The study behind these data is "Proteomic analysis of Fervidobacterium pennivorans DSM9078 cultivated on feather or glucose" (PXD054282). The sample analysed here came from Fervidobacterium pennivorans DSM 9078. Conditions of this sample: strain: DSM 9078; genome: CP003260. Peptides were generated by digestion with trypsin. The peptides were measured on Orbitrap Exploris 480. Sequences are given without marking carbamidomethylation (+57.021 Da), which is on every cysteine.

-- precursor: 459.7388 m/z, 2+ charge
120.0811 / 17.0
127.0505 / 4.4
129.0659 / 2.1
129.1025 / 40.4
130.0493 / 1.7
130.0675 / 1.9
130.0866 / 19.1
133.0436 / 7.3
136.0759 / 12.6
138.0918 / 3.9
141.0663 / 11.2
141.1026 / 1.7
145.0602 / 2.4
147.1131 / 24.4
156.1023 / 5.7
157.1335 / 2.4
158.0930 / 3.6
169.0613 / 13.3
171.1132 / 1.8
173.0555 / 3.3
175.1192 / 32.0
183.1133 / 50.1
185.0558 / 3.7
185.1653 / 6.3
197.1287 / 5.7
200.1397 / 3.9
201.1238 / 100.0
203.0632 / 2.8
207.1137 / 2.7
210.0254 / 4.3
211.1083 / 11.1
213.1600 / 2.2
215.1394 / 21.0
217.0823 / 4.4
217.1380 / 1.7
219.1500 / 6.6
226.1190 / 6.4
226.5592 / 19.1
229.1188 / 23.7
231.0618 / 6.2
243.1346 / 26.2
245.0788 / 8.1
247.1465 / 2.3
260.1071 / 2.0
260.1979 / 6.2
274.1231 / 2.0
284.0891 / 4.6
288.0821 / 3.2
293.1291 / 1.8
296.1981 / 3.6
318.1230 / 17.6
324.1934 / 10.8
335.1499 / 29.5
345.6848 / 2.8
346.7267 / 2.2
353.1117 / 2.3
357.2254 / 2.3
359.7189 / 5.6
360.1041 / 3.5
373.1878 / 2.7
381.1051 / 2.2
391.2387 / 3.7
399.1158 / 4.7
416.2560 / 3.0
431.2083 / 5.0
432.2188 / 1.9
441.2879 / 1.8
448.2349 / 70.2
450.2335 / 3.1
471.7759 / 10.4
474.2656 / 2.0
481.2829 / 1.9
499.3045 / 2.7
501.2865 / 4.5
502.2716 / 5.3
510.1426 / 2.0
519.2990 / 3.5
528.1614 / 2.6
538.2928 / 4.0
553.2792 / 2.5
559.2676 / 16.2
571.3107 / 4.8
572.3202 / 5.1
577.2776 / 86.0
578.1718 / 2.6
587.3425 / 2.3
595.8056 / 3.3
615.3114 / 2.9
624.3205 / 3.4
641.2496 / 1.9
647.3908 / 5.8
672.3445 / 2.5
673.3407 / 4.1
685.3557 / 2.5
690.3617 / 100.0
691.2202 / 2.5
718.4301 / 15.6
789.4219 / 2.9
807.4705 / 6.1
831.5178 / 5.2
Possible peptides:
1. EVLEICR	0.99
PTMs: only the fixed ones; Elemental formula: C38H67N11O13S; Monoisotopic mass: 917.4641 Da; Explained intensity: 55%; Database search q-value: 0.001; Protein match: Glutamate--tRNA ligase (gltX, H9UC47); Location: 329-335; Order not fixed by the main ion series: E1-V2
Annotated peaks:
| m/z | ion |
|---|---|
| 133.0436 | immonium C(cam) |
| 158.0930 | y(1)-NH3 |
| 175.1192 | y(1) |
| 185.1653 | int VL-CO |
| 201.1238 | a(2) |
| 211.1083 | b(2)-H2O |
| 213.1600 | int VL |
| 215.1394 | int LE-CO |
| 229.1188 | b(2) |
| 243.1346 | int LE |
| 274.1231 | int IC |
| 318.1230 | y(2)-NH3 |
| 324.1934 | b(3)-H2O |
| 335.1499 | y(2) |
| 345.6848 | y(5)²⁺ |
| 431.2083 | y(3)-NH3 |
| 448.2349 | y(3) |
| 559.2676 | y(4)-H2O |
| 577.2776 | y(4) |
| 672.3445 | y(5)-H2O |
| 673.3407 | y(5)-NH3 |
| 690.3617 | y(5) |